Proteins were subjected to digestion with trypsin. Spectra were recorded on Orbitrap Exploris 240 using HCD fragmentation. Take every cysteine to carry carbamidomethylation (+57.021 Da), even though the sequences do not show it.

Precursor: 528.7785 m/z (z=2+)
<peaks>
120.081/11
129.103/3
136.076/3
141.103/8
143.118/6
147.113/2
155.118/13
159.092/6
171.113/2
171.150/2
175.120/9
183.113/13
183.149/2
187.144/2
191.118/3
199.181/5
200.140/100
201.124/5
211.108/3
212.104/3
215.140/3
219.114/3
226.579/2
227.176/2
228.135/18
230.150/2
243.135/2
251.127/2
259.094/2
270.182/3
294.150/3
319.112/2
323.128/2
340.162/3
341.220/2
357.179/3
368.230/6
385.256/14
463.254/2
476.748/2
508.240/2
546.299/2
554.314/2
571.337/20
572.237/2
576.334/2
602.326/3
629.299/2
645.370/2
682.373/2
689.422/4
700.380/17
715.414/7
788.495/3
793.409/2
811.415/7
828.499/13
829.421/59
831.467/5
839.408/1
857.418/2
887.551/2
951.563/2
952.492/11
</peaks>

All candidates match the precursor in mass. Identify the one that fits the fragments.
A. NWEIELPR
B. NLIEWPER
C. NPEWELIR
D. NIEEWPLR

Option D. Matched b and y ions stand at 2 for A, 5 for B, 2 for C and 7 for D.

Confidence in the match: confident
Fragment matches: 159.092 (Imm-W), 175.120 (y1+), 200.140 (a2+), 211.108 (b2-NH3+), 215.140 (int(IE-CO)), 228.135 (b2+), 243.135 (int(IE)), 259.094 (int(EE)), 357.179 (b3+), 368.230 (y3-NH3+), 385.256 (y3+), 554.314 (y4-NH3+), 571.337 (y4+), 682.373 (y5-H2O+), 700.380 (y5+), 811.415 (y6-H2O+), 829.421 (y6+)
Likely interfering peptide: GIVVLITSQK (2+, m/z 529.33): 147.113 (y1+), 171.113 (b2+), 270.182 (b3+), 463.254 (y4+), 576.334 (y5+), 689.422 (y6+), 788.495 (y7+)